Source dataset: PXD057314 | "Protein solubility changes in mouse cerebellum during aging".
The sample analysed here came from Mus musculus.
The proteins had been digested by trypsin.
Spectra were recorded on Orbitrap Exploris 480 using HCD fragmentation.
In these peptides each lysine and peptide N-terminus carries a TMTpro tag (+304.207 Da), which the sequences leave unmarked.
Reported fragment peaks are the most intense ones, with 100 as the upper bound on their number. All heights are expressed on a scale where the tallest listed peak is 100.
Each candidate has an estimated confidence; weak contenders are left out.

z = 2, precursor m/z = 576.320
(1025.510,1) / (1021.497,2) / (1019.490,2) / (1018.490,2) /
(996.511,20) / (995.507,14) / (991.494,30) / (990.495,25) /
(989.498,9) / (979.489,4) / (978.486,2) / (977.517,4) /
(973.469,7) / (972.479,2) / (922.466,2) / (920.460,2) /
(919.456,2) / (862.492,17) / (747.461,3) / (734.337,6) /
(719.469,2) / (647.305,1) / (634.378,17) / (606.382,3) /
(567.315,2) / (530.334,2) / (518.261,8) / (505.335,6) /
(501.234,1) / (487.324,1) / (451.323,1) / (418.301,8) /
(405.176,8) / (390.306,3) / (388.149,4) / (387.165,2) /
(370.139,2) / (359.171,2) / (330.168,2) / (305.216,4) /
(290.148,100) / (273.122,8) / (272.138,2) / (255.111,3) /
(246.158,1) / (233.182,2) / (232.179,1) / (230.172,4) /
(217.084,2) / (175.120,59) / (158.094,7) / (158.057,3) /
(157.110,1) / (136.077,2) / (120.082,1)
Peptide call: ISELDDR (confidence 60%); LSELDDR (confidence 40%)
Neutral mass: 1150.625 Da
Labelled peaks (first sequence): y1-H2O = 157.110 | y1-NH3 = 158.094 | y1 = 175.120 | int. SE = 217.084 | y2-H2O = 272.138 | y2-NH3 = 273.122 | y2 = 290.148 | whole tag = 305.216 | int. SEL = 330.168 | y3-H2O = 387.165 | y3-NH3 = 388.149 | a1 = 390.306 | y3 = 405.176 | b1 = 418.301 | b2-H2O = 487.324 | y4-NH3 = 501.234 | b2 = 505.335 | y4 = 518.261 | p-H2O(2+) = 567.315 | a3 = 606.382 | b3 = 634.378 | y5 = 647.305 | a4 = 719.469 | y6 = 734.337 | b4 = 747.461 | b5 = 862.492 | b6 = 977.517